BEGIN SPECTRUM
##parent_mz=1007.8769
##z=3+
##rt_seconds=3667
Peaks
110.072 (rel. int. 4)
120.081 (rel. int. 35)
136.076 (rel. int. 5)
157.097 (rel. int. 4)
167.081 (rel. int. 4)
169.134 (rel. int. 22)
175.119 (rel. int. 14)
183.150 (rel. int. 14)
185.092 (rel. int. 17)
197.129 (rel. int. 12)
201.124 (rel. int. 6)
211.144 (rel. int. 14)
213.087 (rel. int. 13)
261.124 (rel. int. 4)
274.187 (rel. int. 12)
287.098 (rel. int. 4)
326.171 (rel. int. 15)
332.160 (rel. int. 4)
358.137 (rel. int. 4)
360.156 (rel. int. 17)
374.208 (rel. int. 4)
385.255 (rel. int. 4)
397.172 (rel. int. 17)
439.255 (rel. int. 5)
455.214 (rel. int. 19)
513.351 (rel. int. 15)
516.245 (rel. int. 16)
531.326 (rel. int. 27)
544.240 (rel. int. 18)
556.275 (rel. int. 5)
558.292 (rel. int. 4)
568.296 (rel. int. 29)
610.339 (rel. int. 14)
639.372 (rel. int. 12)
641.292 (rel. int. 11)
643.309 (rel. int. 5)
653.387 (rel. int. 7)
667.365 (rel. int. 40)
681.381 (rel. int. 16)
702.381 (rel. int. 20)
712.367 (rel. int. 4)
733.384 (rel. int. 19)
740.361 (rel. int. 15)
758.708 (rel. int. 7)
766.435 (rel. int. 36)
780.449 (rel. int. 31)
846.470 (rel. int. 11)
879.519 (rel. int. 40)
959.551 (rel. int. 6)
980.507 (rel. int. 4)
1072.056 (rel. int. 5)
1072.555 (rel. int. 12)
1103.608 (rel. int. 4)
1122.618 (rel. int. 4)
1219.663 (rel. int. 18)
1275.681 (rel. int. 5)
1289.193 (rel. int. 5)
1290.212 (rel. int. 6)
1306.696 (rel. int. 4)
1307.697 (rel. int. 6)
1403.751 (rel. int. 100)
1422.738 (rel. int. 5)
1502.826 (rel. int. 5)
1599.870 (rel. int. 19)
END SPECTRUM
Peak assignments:
y1 175.119
y2 274.187
y4 531.326
y6 733.384
y7 846.470
y8 959.551
y9 1122.618
y10 1219.663
y10^2+ 610.339
y11 1306.696
y12 1403.751
y12^2+ 702.381
y13 1502.826
y14 1599.870
y19^2+ 1072.056
b2 211.144
b4 439.255
b5 568.296
b6 681.381
b7 780.449
b8 879.519
b12 1275.681
b13 1422.738
a2 183.150
a6 653.387
PS-CO internal 157.097
PS-H2O internal 167.081
VP-CO internal 169.134
PS internal 185.092
VP internal 197.129
LS internal 201.124
PD internal 213.087
PY internal 261.124
PLD internal 326.171
PDF internal 360.156
PYL internal 374.208
PSPD internal 397.172
PLDE internal 455.214
PSPDF internal 544.240
PDFPV internal 556.275
PSPYL internal 558.292
PSPDFP internal 641.292
PLDELV internal 667.365
imm F 120.081
imm Y 136.076
y19^2+ isotope 1072.555
y11 isotope 1307.697
Sequences that fit:
#1 IPLDELVVPSPDFPVPSPYLLSDKEVR (firm)
Precursor error: -0.7 ppm
Matched intensity: 83%
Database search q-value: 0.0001
Protein: BEN domain-containing protein 3 (BEND3, Q5T5X7)
Taxon: Homo sapiens

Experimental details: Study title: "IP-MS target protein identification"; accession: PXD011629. Sample conditions: material: SDS-PAGE gel band of immunoprecipitate; treatment: immunoprecipitation with monoclonal antibody; extract: antibody pull-down, in-gel digest. Proteins were proteolysed with trypsin. Tandem mass spectra were obtained by HCD.